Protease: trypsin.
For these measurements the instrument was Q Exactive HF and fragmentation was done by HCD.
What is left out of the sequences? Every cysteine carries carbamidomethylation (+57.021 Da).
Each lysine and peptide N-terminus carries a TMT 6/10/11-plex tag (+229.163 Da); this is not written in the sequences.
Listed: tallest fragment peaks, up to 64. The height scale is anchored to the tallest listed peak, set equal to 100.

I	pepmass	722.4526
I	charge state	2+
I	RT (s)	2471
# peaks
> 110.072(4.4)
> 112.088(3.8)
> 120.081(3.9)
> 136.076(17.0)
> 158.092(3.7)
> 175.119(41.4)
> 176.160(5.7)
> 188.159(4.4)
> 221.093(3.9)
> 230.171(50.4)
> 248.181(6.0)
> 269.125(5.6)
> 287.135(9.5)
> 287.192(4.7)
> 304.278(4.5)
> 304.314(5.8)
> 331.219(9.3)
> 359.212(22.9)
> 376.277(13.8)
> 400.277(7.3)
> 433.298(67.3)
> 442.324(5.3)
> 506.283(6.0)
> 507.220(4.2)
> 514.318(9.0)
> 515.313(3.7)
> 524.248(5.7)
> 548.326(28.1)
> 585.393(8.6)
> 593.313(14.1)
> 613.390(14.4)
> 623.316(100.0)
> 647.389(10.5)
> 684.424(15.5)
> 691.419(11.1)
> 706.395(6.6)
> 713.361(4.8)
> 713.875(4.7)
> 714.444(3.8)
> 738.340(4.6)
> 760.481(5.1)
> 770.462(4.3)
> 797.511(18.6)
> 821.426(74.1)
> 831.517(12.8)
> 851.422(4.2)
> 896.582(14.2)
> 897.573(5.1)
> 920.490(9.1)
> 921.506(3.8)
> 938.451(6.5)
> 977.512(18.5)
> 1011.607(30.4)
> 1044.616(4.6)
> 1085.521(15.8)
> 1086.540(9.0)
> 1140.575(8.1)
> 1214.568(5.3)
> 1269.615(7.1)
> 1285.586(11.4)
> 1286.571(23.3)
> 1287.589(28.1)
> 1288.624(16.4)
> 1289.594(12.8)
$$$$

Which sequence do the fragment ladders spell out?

The neutral mass of the precursor (m/z 722.4526, 2+) is 1442.891 Da.

Take water plus a proton (19.018) as the start and read the y series from the C-terminus:
y1 376.277: +357.259 = K(+229.16)
y2 433.298: +57.021 = G
y3 548.326: +115.028 = a mass that would fit D
y4 647.389: +99.063 = V
y5 760.481: +113.092 = L/I
y6 831.517: +71.036 = A
y8 1044.616: +213.099 = a gap that fits N + V (order open)
Mass difference, last y ion to MH+: 399.28 = a gap that fits A + V, or G + L/I, after taking off the terminal +229.16 (order open)

Here is the b series, read from the N-terminus and starting from a proton (1.007):
b1 287.192: +286.185 = G with the terminal +229.16
b2 400.277: +113.085 = L/I
b3 514.318: +114.041 = N
b4 613.390: +99.072 = V
b5 684.424: +71.034 = A
b6 797.511: +113.087 = L/I
b7 896.582: +99.071 = V
b8 1011.607: +115.025 = a mass that would fit D
The whole peptide (MH+ - H2O) lies 414.28 above the last b ion, matching a gap that fits G + K(+229.16) (order open)

The steps fix GLNVALV[115.025]GK, where a mass stands for residues that they leave open. Read L as L or I.

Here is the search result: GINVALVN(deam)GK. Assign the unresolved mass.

N(deam) accounts for the 115.025 gap (calc. 115.027).
Calculated mass 1442.886 Da; observed 1442.891 Da.

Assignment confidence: confident
Assignments:
m/z 230.171: cleaved tag
m/z 287.192: b1
m/z 376.277: y1
m/z 400.277: b2
m/z 433.298: y2
m/z 514.318: b3
m/z 548.326: y3
m/z 585.393: a4
m/z 613.390: b4
m/z 647.389: y4
m/z 684.424: b5
m/z 760.481: y5
m/z 797.511: b6
m/z 831.517: y6
m/z 896.582: b7
m/z 1011.607: b8
m/z 1044.616: y8